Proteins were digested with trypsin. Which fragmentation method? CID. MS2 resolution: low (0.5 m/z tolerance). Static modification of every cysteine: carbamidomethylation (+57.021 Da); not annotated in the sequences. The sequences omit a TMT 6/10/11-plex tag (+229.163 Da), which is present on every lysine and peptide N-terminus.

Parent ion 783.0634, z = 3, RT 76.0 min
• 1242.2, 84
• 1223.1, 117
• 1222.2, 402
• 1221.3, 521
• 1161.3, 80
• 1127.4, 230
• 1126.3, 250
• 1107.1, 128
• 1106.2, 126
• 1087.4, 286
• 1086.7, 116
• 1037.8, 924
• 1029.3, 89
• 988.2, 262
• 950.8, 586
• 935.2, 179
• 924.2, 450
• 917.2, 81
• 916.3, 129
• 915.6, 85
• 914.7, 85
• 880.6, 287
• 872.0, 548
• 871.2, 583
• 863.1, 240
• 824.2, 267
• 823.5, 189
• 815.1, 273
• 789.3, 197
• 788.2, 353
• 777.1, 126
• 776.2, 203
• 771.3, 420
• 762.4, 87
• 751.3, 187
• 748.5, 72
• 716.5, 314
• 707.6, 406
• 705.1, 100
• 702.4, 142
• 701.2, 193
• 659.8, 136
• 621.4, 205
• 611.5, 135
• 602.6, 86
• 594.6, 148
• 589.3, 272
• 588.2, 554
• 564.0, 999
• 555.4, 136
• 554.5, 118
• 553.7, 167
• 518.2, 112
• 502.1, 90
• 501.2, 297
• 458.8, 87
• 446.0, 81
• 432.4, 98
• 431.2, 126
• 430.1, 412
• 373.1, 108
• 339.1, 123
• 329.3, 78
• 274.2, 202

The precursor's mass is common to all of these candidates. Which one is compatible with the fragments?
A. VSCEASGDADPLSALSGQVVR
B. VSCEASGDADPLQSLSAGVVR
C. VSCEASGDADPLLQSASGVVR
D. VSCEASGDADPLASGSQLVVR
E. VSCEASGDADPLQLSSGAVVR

Which one? B, VSCEASGDADPLQSLSAGVVR. Series b and y, matched ions: 15 for A, 19 for B, 16 for C, 15 for D and 17 for E.

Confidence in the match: very high, 99%
Peak labels: 274.2 y2; 329.3 b1; 373.1 y3; 430.1 y4; 431.2 y4 isotope; 458.8 y9++; 501.2 y5; 502.1 y5 isotope; 564.0 y11++; 588.2 y6; 589.3 y6 isotope; 611.5 b10++; 621.4 y12++; 659.8 b11++; 701.2 y7; 705.1 b4; 716.5 b12++; 771.3 b13-H2O++ or y8-NH3; 776.2 b5; 788.2 y8; 789.3 y8 isotope; 824.2 b14++; 863.1 b6; 871.2 b15-H2O++; 880.6 b15++; 914.7 b16-H2O++; 916.3 y9; 917.2 y9 isotope; 924.2 b16++; 988.2 b18++; 1029.3 y10; 1037.8 b19++; 1087.4 b20++; 1106.2 b9; 1126.3 y11; 1221.3 b10; 1222.2 b10 isotope